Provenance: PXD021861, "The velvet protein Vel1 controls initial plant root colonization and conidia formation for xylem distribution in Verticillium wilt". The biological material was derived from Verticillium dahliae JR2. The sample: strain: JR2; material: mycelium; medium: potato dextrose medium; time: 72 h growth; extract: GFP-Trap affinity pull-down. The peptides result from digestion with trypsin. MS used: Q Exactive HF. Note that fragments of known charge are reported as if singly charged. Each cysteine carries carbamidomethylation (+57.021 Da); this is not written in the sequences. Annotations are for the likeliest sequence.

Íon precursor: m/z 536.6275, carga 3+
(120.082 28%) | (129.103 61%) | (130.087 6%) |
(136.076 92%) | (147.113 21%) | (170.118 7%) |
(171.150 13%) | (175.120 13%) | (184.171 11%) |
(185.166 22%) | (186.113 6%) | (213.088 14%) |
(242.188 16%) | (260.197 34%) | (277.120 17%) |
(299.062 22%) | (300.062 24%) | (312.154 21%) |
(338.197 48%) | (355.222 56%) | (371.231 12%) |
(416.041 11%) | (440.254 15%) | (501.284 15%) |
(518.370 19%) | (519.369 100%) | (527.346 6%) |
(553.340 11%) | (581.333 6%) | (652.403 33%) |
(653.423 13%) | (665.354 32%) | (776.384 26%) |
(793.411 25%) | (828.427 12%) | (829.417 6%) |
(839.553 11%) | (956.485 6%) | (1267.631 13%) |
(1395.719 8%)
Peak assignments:
mz,ion
120.082,F immonium
129.103,y1-H2O
130.087,y1-NH3
136.076,Y immonium
147.113,y1
185.166,a2
213.088,int PD
242.188,y2-H2O
260.197,y2
277.120,int EF
312.154,int PDV
371.231,y3-H2O
440.254,int KPDV
553.340,b5
652.403,b6
665.354,y5
776.384,y6-NH3
793.411,y6
956.485,y7
1267.631,y10
1395.719,y11
Best hit: VLKPDVYQEFELK
P(correct): 99%
Not ruled out: none found
Mods: none; Molecular formula: C76H118N16O22; Theoretical neutral mass: 1606.8607 Da; Explained intensity: 56%; Cleavages seen: 8 of 12; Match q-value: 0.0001; Observed mass: 1606.861 Da; Order taken from the database: V1-L2, P4-D5, E9-E11